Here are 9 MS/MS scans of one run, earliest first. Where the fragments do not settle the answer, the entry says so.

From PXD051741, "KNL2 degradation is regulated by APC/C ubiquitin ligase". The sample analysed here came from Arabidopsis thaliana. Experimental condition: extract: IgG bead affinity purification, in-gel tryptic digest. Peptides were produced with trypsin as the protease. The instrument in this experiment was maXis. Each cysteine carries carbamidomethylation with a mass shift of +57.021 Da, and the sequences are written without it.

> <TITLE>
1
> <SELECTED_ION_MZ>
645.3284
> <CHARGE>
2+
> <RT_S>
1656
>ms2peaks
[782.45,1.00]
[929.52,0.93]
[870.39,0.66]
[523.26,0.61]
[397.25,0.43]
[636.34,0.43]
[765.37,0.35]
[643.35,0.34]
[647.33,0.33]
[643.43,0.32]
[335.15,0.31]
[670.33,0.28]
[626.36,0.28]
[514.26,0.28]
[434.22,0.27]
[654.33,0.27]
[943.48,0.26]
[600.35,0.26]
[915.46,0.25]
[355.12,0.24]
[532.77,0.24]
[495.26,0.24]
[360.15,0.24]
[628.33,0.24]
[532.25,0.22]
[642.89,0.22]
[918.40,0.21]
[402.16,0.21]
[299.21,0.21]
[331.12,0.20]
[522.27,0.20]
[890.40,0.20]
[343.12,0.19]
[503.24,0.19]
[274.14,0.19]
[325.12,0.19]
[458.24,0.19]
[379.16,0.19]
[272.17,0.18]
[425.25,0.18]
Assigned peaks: y8 = 782.45; y9 = 929.52; y3 = 397.25; b4-H2O = 343.12
Matches:
#1 SGSEFGGGTLHIK [0.90]
Mods: none; Formula: C56H88N16O19; Bonds covered: 3 of 12; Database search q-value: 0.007; Precursor neutral mass: 1288.642 Da

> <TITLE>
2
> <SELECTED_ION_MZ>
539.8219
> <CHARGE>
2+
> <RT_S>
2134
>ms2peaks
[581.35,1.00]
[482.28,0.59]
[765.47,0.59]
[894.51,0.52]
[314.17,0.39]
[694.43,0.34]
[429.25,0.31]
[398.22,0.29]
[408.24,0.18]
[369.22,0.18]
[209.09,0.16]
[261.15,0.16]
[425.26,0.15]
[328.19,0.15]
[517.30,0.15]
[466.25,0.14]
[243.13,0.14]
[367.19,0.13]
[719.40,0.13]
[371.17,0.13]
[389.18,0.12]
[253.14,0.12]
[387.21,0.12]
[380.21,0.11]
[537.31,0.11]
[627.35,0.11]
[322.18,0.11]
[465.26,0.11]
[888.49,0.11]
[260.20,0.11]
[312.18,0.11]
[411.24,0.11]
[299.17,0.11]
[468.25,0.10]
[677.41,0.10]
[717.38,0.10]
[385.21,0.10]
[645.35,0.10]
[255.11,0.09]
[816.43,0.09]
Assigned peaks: y5 = 581.35; y4 = 482.28; y7 = 765.47; y8 = 894.51; b3 = 314.17; y6 = 694.43; y3-NH3 = 408.24; y3 = 425.26; int(LE) = 243.13; b4-H2O = 367.19; y4-NH3 = 465.26; y6-NH3 = 677.41; b4 = 385.21
Matches:
#1 ALEAIVGHLR [0.99]
Mods: none; Formula: C48H83N15O13; Bonds covered: 6 of 9; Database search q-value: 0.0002; Precursor neutral mass: 1077.629 Da

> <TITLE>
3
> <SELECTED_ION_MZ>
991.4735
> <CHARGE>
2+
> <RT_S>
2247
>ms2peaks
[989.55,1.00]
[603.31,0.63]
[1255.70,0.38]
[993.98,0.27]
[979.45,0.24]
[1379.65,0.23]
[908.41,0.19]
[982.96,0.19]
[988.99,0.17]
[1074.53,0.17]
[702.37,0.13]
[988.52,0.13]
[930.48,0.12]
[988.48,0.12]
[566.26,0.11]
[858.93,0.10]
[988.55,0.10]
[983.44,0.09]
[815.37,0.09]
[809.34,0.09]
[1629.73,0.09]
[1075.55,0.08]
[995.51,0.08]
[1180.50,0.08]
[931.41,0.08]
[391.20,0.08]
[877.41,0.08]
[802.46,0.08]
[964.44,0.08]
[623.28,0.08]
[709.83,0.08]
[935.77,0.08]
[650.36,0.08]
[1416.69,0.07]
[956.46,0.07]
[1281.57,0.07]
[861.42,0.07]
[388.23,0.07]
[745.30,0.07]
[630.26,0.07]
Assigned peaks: y5 = 603.31; b14 = 1379.65; b9 = 908.41; p-NH3^2 = 982.96; y10 = 1074.53; y6 = 702.37; b5 = 566.26; b8 = 809.34; b6 = 623.28; y14 = 1416.69
Matches:
#1 ADHLEGADVSADVVPTETR [0.90]
Mods: none; Formula: C82H132N24O33; Bonds covered: 6 of 18; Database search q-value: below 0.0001; Precursor neutral mass: 1980.932 Da

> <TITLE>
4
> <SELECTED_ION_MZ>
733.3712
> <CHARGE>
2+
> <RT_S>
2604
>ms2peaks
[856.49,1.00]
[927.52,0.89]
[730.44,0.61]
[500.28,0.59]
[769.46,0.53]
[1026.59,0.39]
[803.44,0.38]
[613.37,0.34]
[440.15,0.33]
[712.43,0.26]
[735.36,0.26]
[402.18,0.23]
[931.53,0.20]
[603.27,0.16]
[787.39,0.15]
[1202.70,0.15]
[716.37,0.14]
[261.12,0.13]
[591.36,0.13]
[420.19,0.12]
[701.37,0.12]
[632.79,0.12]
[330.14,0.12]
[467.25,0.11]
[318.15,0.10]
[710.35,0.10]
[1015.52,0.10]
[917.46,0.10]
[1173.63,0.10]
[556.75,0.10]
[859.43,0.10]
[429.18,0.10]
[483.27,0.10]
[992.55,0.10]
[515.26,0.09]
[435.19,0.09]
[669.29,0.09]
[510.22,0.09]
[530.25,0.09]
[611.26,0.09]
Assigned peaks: y8 = 856.49; y9 = 927.52; y4 = 500.28; y7 = 769.46; y10 = 1026.59; y5 = 613.37; b3 = 440.15; p-CH4SO^2 = 701.37; int(M(ox)VA) = 318.15; y11 = 1173.63
Matches:
#1 YEM(ox)VASGVLPIDR [0.99]
Mods: oxidation on M3; Formula: C64H104N16O21S; Bonds covered: 7 of 12; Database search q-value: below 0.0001; Precursor neutral mass: 1464.728 Da

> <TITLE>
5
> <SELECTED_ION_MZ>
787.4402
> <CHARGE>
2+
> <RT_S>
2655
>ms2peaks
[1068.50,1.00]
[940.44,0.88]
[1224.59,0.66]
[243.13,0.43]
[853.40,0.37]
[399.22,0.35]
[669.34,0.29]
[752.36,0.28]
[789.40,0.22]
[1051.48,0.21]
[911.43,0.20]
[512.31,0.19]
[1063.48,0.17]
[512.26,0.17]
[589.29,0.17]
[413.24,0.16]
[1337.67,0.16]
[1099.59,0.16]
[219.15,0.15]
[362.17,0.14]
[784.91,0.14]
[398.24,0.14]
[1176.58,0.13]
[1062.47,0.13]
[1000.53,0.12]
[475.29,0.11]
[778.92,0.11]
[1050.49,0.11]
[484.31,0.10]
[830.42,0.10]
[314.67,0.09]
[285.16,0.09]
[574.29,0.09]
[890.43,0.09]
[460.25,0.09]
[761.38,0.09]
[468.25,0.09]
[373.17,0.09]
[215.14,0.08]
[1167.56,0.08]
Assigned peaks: b11 = 1099.59; b10 = 1000.53; y4 = 475.29; p-NH3^2 = 778.92; b8 = 830.42
Matches:
#1 RGISMAVDAVVTNLK [0.60]
Precursor neutral mass: 1572.866 Da

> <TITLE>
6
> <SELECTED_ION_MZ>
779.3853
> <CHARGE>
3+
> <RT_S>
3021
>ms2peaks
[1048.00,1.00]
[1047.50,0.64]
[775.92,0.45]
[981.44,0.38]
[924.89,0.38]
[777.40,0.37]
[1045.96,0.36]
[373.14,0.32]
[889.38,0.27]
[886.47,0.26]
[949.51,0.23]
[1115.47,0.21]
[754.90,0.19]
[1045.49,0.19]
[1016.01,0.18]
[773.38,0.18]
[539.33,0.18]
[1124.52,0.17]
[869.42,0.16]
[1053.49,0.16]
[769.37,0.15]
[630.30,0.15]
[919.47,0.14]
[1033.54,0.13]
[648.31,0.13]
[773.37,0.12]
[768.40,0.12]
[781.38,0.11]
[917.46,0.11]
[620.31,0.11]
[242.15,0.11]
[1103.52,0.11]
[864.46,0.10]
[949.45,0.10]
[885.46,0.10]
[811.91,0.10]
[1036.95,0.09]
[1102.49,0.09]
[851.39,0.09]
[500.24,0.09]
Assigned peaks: y18^2 = 1048.00; p-H2O^3 = 773.38; y15^2 = 869.42; y13^2 = 768.40; b2 = 242.15; y19-NH3^2 = 1103.52; y14^2 = 811.91; b4 = 500.24
Matches:
#1 LQEEVDSVIGDRFPTIQDM(ox)K [0.90]
Mods: oxidation on M19; Formula: C100H162N26O36S; Bonds covered: 5 of 19; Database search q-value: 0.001; Precursor neutral mass: 2335.134 Da

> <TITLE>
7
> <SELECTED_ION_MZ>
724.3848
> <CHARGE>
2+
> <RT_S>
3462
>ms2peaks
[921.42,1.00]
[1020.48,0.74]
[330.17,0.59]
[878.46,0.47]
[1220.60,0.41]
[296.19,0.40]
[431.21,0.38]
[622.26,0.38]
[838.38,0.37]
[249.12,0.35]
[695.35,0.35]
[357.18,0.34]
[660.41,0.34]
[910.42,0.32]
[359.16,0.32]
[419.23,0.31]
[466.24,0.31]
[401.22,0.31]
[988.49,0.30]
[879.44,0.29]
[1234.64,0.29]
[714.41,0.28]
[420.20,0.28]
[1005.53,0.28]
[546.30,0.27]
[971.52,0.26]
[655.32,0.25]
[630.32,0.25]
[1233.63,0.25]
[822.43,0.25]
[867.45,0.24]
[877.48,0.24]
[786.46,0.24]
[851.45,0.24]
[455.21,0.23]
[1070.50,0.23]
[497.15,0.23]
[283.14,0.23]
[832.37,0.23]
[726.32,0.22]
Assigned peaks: b3 = 330.17; y5 = 660.41; y8-NH3 = 988.49; y10 isotope = 1234.64; y8 = 1005.53; y10 = 1233.63; b9-NH3 = 1070.50
Matches:
#1 TLDLQGCWLLTK [0.90]
Mods: only the fixed ones; Formula: C65H106N16O19S; Bonds covered: 4 of 11; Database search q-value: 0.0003; Precursor neutral mass: 1446.755 Da

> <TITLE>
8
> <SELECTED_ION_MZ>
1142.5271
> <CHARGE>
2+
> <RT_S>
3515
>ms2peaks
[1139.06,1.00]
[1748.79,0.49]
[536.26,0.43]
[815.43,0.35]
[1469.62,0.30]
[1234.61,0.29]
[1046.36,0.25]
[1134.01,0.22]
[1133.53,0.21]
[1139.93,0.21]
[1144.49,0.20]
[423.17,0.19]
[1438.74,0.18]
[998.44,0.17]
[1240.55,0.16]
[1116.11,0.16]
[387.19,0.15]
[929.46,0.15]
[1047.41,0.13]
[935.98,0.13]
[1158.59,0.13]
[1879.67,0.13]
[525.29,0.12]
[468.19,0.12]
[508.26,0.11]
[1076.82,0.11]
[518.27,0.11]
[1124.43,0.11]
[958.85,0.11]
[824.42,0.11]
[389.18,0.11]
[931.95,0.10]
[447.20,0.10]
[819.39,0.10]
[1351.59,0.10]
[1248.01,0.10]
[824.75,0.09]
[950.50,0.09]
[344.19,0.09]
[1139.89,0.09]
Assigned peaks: y15 = 1748.79; b4 = 536.26; y7 = 815.43; b12 = 1469.62; p-NH3^2 = 1134.01; p-H2O^2 = 1133.53; b3 = 423.17; b8 = 998.44; b10 = 1240.55; a4 = 508.26; y4 = 518.27
Matches:
#1 VYCLPDSYEINDPSLDDIR [0.90]
Mods: only the fixed ones; Formula: C99H150N24O36S; Bonds covered: 6 of 18; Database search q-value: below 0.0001; Precursor neutral mass: 2283.040 Da

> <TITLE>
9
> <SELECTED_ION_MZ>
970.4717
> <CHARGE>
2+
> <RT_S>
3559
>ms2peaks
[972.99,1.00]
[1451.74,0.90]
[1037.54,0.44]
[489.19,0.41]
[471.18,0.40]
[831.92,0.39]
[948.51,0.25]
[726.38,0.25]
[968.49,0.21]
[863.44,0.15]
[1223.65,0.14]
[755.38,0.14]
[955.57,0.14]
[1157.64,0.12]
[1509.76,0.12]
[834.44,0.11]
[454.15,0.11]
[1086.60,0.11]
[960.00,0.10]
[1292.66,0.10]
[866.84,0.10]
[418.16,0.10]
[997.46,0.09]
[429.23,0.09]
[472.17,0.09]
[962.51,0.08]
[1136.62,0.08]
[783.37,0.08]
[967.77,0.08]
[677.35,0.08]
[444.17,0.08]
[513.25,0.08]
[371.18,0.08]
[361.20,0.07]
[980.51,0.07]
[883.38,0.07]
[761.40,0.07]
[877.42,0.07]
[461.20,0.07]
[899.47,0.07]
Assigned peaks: y13 = 1451.74; b5 = 489.19; b5-H2O = 471.18; y13^2 = 726.38; y11 = 1223.65; b4 = 418.16; b5-NH3 = 472.17; y8-H2O = 962.51; y10 = 1136.62
Matches:
#1 TDNSAPMSVGSIYEEVIK [0.90]
Mods: none; Formula: C83H134N20O31S; Bonds covered: 4 of 17; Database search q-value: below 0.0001; Precursor neutral mass: 1938.929 Da